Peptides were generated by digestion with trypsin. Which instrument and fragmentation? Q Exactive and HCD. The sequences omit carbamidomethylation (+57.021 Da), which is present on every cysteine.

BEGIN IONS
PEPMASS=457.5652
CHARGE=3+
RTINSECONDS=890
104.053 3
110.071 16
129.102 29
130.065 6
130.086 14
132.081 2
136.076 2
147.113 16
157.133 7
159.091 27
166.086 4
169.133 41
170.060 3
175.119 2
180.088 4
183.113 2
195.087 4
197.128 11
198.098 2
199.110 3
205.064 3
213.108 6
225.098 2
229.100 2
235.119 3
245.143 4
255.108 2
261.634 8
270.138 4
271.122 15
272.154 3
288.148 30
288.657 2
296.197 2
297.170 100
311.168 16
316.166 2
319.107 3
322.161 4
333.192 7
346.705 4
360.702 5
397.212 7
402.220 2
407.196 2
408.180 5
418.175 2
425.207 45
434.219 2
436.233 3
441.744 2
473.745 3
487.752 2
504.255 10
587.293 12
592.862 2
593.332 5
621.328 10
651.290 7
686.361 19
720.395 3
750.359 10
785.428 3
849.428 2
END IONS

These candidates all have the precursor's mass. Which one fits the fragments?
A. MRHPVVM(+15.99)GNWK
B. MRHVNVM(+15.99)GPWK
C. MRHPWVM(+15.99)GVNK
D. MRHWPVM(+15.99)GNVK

Option A, MRHPVVM(+15.99)GNWK.

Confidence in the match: 99%
Fragment matches: y1 (147.11), y2 (333.19), y4 (504.26), y5 (651.29), y6 (750.36), y7 (849.43), y8++ (473.75), b2 (288.15), b3 (425.21), b3++ (213.11), b4++ (261.63), b5 (621.33), b5++ (311.17), b6 (720.40), b6++ (360.70), b7++ (434.22), y1-H2O (129.10), y1-NH3 (130.09), y2-NH3 (316.17), y5-CH4SO (587.29), y6-CH4SO (686.36), y7-CH4SO (785.43), y8-CH4SO++ (441.74), b2-H2O (270.14), b2-NH3 (271.12), b3-H2O (407.20), b3-NH3 (408.18), a3 (397.21), a5 (593.33), prec-CH4SO+++ (436.23), PV-CO internal (169.13), PV internal (197.13), M(+15.99)G internal (205.06), HP internal (235.12), PVV internal (296.20), M(+15.99)GN internal (319.11), VM(+15.99)GN internal (418.18), imm(M) (104.05), imm(H) (110.07), imm(W) (159.09)